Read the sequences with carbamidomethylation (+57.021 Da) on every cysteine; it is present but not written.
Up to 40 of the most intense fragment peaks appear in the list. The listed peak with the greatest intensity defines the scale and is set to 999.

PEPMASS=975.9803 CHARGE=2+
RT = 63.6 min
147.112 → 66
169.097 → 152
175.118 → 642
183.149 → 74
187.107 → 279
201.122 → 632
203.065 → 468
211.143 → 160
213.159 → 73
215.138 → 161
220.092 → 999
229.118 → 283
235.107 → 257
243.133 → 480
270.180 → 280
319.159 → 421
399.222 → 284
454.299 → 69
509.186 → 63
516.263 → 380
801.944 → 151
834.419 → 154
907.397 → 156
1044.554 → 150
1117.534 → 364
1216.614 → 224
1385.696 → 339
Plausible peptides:
* GVLEYTEDPIVSTDIVSN: 90%
Calculated mass: 1949.9470 Da | Precursor error: -0.5 ppm | Share of listed intensity explained: 75% | Cleavages seen: 7 of 17 | Specificity: one end was not made by the enzyme | Residues whose order the peaks leave open: G1-L3, Y5-D8, P9-I10, S12-I15, S17-N18
Peaks accounted for:
147.112 → 66 = n/a
169.097 → 152 = int. VS-18
175.118 → 642 = n/a
183.149 → 74 = int. PI-28
187.107 → 279 = int. VS
201.122 → 632 = int. DI-28
203.065 → 468 = y2-17
211.143 → 160 = int. PI
213.159 → 73 = int. VL
215.138 → 161 = int. LE-28
220.092 → 999 = y2
229.118 → 283 = int. DI
235.107 → 257 = n/a
243.133 → 480 = int. LE
270.180 → 280 = b3
319.159 → 421 = y3
399.222 → 284 = b4
454.299 → 69 = n/a
509.186 → 63 = int. YTED
516.263 → 380 = n/a
801.944 → 151 = n/a
834.419 → 154 = y8
907.397 → 156 = b8
1044.554 → 150 = y10
1117.534 → 364 = b10
1216.614 → 224 = b11
1385.696 → 339 = n/a

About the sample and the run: Conditions of this sample: organism: Homo sapiens; material: dental calculus (ancient). Proteins were proteolysed with trypsin. The spectra were recorded on Q Exactive HF.